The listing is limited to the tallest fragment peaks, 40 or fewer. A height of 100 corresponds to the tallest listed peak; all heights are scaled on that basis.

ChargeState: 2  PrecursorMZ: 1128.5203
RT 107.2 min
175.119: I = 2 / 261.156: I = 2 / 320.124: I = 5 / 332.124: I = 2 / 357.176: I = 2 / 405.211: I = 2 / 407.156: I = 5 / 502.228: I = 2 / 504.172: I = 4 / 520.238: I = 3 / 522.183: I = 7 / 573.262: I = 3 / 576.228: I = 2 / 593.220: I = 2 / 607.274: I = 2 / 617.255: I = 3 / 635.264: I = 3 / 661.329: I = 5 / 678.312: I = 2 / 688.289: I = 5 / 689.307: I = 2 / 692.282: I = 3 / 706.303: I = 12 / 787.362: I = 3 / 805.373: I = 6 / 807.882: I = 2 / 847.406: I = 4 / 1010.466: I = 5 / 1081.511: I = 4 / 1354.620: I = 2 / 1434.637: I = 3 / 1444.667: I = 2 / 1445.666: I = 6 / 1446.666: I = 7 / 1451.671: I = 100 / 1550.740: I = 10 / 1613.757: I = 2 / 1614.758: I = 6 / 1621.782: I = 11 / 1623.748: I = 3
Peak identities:
m/z 175.119: y1+ +R
m/z 405.211: y3+ +TE
m/z 661.329: y6+ +GAQ
m/z 847.406: y7+ +W
m/z 1010.466: y8+ +Y
m/z 1081.511: y9+ +A
m/z 1354.620: y11+ +SW
m/z 1451.671: y12+ +P
m/z 1550.740: y13+ +V
m/z 1621.782: y14+ +A
m/z 407.156: b4+
m/z 522.183: b5+ +D
m/z 635.264: b6+ +I
m/z 706.303: b7+ +A
m/z 805.373: b8+ +V
m/z 1434.637: y12-NH3+
m/z 332.124: b3-H2O+
m/z 504.172: b5-H2O+
m/z 617.255: b6-H2O+
m/z 688.289: b7-H2O+
m/z 787.362: b8-H2O+
m/z 607.274: a6+
m/z 678.312: a7+
m/z 320.124: int. FGD
m/z 357.176: int. GDIA
Rank 1: DSFGDIAVPSWAYWGAQTER (prob. 0.99)
Calculated mass: 2255.0283 Da; Precursor mass error: -1.0 ppm; Matched intensity: 81%; Cleavages seen: 12 of 19; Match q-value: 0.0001

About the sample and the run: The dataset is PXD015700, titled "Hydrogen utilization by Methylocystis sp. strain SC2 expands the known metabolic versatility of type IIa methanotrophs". Species of origin: Methylocystis hydrogenophila. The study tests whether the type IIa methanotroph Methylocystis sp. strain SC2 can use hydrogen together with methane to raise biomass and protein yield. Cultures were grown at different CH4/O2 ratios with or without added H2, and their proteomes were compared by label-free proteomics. Sample details: strain: SC2; material: cells. Protein digestion was performed with trypsin. Analysis was carried out on Q Exactive.